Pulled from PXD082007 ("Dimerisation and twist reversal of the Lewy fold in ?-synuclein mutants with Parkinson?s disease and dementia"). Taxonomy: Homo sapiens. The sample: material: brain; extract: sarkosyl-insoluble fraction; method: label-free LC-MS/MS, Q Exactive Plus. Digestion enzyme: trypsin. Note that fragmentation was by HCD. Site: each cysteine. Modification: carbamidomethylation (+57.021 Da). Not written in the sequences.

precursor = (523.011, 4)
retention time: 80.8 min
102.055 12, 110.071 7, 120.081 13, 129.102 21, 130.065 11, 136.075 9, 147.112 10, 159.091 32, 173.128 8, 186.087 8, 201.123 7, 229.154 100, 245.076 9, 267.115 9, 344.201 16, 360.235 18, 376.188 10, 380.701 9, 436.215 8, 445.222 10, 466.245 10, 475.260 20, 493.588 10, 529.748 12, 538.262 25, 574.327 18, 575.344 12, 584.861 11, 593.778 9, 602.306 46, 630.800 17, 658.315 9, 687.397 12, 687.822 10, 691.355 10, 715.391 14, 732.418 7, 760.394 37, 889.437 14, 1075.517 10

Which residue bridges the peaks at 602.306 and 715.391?
Spacing 113.085 -> leucine or isoleucine (L/I), residue mass 113.084.

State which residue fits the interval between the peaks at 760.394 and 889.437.
The observed gap, 129.043, agrees with the residue mass of glutamate (E), 129.043.

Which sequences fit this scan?
VTRMNINGQWEGEVN[+0.9840]GRK, firm

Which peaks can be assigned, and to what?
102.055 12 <imm. E>, 110.071 7 <?>, 120.081 13 <?>, 129.102 21 <y1-H2O+>, 130.065 11 <?>, 136.075 9 <?>, 147.112 10 <y1+>, 159.091 32 <y4+++>, 173.128 8 <a2+>, 186.087 8 <internal-GQ>, 201.123 7 <b2+>, 229.154 100 <?>, 245.076 9 <?>, 267.115 9 <?>, 344.201 16 <?>, 360.235 18 <y3+>, 376.188 10 <?>, 380.701 9 <y7++>, 436.215 8 <y8-H2O++>, 445.222 10 <y8++>, 466.245 10 <?>, 475.260 20 <y4+>, 493.588 10 <?>, 529.748 12 <y9-NH3++>, 538.262 25 <y9++>, 574.327 18 <y5+>, 575.344 12 <?>, 584.861 11 <?>, 593.778 9 <y10-NH3++>, 602.306 46 <b5+>, 630.800 17 <y11++>, 658.315 9 <?>, 687.397 12 <a6+>, 687.822 10 <y12++>, 691.355 10 <?>, 715.391 14 <b6+>, 732.418 7 <?>, 760.394 37 <y7+>, 889.437 14 <y8+>, 1075.517 10 <y9+>

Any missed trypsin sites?
Number missed: 2, directly after R3 and R17.

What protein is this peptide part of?
Crk-like protein (CRKL, P46109), residues 266 to 283.

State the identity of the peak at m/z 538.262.
m/z 538.262 is identified as y9++, representing the last 9 residues (WEGEVNGRK), charge 2+.